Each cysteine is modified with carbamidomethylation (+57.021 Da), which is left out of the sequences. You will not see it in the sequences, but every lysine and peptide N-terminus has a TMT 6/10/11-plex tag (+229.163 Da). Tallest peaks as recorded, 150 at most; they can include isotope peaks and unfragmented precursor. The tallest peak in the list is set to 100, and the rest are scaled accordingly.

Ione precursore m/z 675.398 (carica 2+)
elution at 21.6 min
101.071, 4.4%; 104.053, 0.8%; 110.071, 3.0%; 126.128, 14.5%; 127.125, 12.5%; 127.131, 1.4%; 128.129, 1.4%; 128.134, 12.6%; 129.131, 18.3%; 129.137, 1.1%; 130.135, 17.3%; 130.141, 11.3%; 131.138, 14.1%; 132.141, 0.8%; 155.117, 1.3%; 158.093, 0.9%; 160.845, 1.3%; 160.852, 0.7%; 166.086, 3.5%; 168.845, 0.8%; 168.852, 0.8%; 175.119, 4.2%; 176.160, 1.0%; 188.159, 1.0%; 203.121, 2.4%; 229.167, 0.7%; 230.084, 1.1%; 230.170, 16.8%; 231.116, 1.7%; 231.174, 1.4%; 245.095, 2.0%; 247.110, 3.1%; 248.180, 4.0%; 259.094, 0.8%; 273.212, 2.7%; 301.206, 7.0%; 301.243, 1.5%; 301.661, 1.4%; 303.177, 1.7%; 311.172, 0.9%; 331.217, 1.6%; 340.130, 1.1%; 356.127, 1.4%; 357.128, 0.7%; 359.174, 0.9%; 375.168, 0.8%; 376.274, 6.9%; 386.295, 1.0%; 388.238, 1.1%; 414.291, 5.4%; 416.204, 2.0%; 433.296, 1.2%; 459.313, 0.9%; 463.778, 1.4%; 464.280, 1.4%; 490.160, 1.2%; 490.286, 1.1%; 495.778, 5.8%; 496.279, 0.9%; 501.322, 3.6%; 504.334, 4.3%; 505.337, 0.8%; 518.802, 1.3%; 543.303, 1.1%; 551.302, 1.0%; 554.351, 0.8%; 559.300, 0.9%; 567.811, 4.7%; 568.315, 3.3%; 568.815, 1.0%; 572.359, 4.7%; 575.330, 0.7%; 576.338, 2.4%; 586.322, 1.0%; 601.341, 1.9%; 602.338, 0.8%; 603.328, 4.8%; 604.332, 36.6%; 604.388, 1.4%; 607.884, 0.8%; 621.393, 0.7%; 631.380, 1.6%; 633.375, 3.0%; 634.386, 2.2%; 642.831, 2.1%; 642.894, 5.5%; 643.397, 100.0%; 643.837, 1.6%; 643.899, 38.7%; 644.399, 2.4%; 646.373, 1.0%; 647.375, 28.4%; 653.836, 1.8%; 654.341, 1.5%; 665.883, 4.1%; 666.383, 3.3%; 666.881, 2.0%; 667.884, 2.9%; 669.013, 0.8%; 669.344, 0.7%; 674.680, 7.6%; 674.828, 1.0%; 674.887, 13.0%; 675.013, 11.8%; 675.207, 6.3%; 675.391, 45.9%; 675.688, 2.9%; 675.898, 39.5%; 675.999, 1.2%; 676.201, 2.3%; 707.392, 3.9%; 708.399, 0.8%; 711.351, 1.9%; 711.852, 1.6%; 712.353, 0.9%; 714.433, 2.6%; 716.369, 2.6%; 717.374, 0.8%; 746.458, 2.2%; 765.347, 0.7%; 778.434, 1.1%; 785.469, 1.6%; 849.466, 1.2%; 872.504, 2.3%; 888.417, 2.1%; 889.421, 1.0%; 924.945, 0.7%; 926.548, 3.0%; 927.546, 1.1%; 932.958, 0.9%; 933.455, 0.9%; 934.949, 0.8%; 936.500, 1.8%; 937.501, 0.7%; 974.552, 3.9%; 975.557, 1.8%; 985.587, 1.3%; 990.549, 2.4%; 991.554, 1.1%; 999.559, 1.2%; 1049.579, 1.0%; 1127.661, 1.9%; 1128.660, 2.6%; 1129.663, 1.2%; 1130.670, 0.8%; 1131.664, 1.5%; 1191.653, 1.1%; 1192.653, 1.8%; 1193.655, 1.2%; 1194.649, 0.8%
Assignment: ALSAAPSM[+15.9949]K (prob. 0.95)
Theoretical neutral mass: 1348.7790 Da; Cleavages seen: 6 of 8; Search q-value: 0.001; Precursor neutral mass: 1348.781 Da; Peptide ends: one end was not made by the enzyme; Order not shown by the fragments: P6-M8
Matched peaks:
- y1, 376.274
- y4, 707.392
- y5, 778.434
- y6, 849.466
- y7, 936.500
- y8, 1049.579
- b1, 301.206
- b2, 414.291
- b3, 501.322
- b4, 572.359
- b5, 643.397
- y2-CH4SO, 459.313
- y5-CH4SO, 714.433
- y6-CH4SO, 785.469
- y7-CH4SO, 872.504
- y8-CH4SO, 985.587
- b4-H2O, 554.351
- a1, 273.212
- a2, 386.295
- p²⁺, 675.391
- M immonium, 104.053
- tag ion, 230.170
- reporter, 126.128
- reporter, 127.125
- reporter, 127.131
- reporter, 128.129
- reporter, 128.134
- reporter, 129.131
- reporter, 129.137
- reporter, 130.135
- reporter, 130.141
- reporter, 131.138
- reporter iso1, 132.141
- tag ion iso1, 231.174
- b5 iso1, 644.399
- p²⁺ iso1, 675.898
- y4 iso1, 708.399
- y7 iso1, 937.501

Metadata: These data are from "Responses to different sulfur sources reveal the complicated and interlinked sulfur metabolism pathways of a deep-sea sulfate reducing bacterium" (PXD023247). Species: Oceanidesulfovibrio marinus. A sulfate-reducing bacterium isolated from deep-sea cold seep sediment was grown in sulfate-reducing medium with different added sulfur sources (sulfate, thiosulfate, sulfite, sulfide) or incubated in situ at a cold seep versus the laboratory, and its proteome was compared by TMT-labelled quantitative proteomics. The runs are high-pH reverse-phase fractions of a pooled TMT-labelled peptide mixture. Sample details: run type: fraction series; strain: CS1; material: cells. Enzyme used for proteolysis: trypsin. Measured on Q Exactive Plus (HCD).